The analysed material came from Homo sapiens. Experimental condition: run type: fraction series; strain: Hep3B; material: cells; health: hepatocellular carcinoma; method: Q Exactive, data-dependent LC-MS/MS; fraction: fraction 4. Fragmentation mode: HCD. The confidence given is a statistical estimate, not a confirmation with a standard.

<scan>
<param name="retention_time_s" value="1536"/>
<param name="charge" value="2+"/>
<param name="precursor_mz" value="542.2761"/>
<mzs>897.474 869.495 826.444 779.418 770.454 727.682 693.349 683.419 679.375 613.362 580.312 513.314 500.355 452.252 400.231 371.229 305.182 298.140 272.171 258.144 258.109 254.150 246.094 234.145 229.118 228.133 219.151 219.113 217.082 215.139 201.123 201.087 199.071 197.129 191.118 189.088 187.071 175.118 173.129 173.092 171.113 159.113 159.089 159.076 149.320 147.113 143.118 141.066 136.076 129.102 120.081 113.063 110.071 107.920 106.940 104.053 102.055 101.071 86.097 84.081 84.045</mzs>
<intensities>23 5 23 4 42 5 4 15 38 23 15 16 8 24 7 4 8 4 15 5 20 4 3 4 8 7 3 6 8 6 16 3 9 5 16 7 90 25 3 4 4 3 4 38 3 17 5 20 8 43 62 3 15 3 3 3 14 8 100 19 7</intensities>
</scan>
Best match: GEAFVQFASK [99%]
Modifications: none
Monoisotopic mass: 1082.5397 Da
Error: -1.9 ppm
From protein: Heterogeneous nuclear ribonucleoprotein H3 (HNRNPH3, P31942)
Protein positions: 58-67
Taxon: Homo sapiens
Neutral mass: 1082.538 Da
Stretches of unproven order: G1-E2
Peak labels:
187.071: b2
120.081: imm. F
129.102: y1-H2O
679.375: y6
159.076: a2
452.252: y4
897.474: y8
826.444: y7
258.109: b3
84.081: imm. K-NH3
147.113: y1
580.312: y5
102.055: imm. E
101.071: imm. Q
305.182: y3
84.045: imm. E-H2O
234.145: y2